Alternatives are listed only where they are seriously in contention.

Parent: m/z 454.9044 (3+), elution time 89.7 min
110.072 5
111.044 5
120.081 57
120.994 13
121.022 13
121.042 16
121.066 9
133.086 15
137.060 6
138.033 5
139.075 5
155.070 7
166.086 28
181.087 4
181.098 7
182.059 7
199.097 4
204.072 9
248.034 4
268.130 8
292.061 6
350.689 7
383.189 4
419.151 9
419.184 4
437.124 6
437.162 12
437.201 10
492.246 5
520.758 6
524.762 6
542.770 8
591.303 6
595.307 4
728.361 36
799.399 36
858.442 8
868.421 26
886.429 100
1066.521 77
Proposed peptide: RWFTHASPTLF - almost certain, 99%
Modified residues: none
Elemental formula: C66H91N17O15
Precursor error: +2.4 ppm
Matched intensity: 65%
Source protein: Ribonucleoside-diphosphate reductase large subunit (RRM1, P23921)
Position in protein: 196-206
Taxon: Homo sapiens
Residues whose order the peaks leave open: R1-T4
Explained peaks:
- b7, 886.429
- b9-H2O, 1066.521
- imm. F, 120.081
- b6, 799.399
- b5, 728.361
- y1, 166.086
- b7-H2O, 868.421
- a7, 858.442
- b9²⁺, 542.770
- b4, 591.303
- imm. H, 110.072
- b8²⁺, 492.246

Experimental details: The sample was taken from Homo sapiens. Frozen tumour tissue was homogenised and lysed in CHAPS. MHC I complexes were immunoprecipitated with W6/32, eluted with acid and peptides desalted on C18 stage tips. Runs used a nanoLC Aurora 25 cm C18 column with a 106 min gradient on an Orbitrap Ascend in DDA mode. Sample details: material: primary tumor tissue (sigmoid colon); clinical group: colon adenocarcinoma; extract: HLA class I peptides (W6/32 immunoprecipitation). The peptides were analyzed without enzymatic digestion. Measured on Orbitrap Ascend.